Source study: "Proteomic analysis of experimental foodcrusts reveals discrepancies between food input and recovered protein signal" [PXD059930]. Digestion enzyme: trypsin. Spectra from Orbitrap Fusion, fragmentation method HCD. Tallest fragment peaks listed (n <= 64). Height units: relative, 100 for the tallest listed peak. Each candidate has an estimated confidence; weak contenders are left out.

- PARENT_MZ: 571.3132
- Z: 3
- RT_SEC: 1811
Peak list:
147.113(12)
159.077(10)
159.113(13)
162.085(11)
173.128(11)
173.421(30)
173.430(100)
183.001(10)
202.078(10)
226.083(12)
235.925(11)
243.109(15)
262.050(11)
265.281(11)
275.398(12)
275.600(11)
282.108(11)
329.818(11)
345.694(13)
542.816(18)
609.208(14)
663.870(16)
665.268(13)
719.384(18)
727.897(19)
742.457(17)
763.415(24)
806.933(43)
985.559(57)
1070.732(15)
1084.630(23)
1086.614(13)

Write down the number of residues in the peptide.
The peptide is 16 residues long.

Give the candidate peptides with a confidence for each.
- VSAQNQVGWGRPATLK, firm, 99%

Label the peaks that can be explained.
mz,ion
147.113,y1
159.077,int(SA)
159.113,a2
243.109,int(QN)
542.816,y10^2+
663.870,y12^2+
719.384,y13-NH3^2+
727.897,y13^2+
742.457,y7
763.415,y14^2+
806.933,y15^2+
985.559,y9
1084.630,y10

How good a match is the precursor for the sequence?
The mass error is +0.7 ppm, as the calculated m/z is 571.3128.